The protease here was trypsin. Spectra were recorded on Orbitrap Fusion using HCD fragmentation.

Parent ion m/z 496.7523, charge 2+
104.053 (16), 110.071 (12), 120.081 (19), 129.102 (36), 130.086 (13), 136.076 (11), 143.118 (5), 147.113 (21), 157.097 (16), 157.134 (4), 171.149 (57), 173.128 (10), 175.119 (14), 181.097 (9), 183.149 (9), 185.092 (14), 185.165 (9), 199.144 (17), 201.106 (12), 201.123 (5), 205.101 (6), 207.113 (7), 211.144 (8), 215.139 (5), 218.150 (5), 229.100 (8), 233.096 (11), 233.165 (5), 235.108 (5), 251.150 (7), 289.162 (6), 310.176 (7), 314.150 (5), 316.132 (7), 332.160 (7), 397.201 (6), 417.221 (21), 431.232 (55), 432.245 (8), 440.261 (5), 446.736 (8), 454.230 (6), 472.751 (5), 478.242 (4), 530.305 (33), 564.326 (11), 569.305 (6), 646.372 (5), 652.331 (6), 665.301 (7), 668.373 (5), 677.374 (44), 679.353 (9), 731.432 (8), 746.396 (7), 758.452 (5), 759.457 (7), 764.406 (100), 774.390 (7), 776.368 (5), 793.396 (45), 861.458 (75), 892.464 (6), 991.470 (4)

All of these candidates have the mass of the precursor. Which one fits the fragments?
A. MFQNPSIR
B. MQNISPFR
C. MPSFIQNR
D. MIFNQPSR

Candidate C: MPSFIQNR.

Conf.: 99%
Annotated peaks: immonium M 104.053, immonium F 120.081, int. PS-CO 157.097, y1 175.119, int. PS 185.092, a2 201.106, int. SF-CO 207.113, b2 229.100, int. SF 235.108, y2 289.162, int. PSF-H2O 314.150, b3 316.132, int. PSF 332.160, y3 417.221, y7 2+ 431.232, y4 530.305, y5 677.374, y6-H2O 746.396, y6 764.406, y7 861.458